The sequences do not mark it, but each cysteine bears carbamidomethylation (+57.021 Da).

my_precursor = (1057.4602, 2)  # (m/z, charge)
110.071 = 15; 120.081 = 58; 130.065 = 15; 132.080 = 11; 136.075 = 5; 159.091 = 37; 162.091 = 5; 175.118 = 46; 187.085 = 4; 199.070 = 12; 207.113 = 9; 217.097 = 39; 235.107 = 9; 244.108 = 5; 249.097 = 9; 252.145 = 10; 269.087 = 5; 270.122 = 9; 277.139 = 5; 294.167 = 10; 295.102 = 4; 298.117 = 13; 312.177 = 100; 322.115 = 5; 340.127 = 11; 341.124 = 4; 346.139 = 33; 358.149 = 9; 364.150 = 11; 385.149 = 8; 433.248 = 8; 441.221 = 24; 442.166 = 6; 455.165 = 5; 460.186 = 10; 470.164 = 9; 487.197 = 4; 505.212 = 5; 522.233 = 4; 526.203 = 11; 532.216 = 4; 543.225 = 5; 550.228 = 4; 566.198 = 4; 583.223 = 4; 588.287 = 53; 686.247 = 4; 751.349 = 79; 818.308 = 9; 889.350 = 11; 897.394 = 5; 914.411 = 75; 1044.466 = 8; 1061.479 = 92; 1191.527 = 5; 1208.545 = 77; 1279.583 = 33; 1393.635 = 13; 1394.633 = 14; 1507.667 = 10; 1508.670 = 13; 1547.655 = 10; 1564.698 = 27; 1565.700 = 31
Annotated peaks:
110.071,imm. H
120.081,imm. F
136.075,imm. Y
159.091,imm. W
175.118,y1
207.113,a2
217.097,b2-H2O
235.107,b2
244.108,int WG
294.167,y2-H2O
312.177,y2
346.139,b3-H2O
358.149,int WGN
364.150,b3
441.221,y3
522.233,a4
532.216,b4-H2O
550.228,b4
588.287,y4
751.349,y5
818.308,b7-NH3
889.350,b8-NH3
897.394,y6-NH3
914.411,y6
1061.479,y7
1191.527,y8-NH3
1208.545,y8
1279.583,y9
1393.635,y10
1394.633,y10 iso1
1507.667,y11
1508.670,y11 iso1
1547.655,y12-NH3
1564.698,y12
1565.700,y12 iso1
Interpretation: FSEWGNNAFFYYFEHR (99%)
Chemical formula: C103H124N24O26; Error: -2.8 ppm; Intensity explained: 82%; Cleavages seen: 14 of 15; Source protein: Cholinesterase (BCHE, P06276); Position in protein: 437-452

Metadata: Source species: Homo sapiens. The protease here was trypsin. The fragments were produced by HCD.